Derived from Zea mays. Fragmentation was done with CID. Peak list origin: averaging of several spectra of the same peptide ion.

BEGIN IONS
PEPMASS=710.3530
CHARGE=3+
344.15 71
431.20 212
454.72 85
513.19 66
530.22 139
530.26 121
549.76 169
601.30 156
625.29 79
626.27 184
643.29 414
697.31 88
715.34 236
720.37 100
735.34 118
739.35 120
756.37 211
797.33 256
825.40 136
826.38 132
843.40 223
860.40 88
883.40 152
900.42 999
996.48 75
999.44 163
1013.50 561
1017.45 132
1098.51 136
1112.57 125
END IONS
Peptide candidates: {"ANASDAILC(cam)TVLGQNAVHGAF": "99%"}
PTMs: carbamidomethylation on C9
Monoisotopic mass: 2128.0371 Da
Matched intensity: 84%
Bonds covered: 12 of 20
Annotated peaks: 344.15 is b4 | 431.20 is y4 | 513.19 is b6-17 | 530.22 is b6 | 530.26 is y5 | 601.30 is y6 | 625.29 is b7-18 | 626.27 is b7-17 | 643.29 is b7 | 715.34 is y7 | 735.34 is y14-17^2 | 739.35 is b8-17 | 756.37 is b8 | 826.38 is y8-17 | 843.40 is y8 | 883.40 is y9-17 | 900.42 is y9 | 996.48 is y10-17 | 999.44 is b10-18 | 1013.50 is y10 | 1017.45 is b10 | 1098.51 is b11-18 | 1112.57 is y11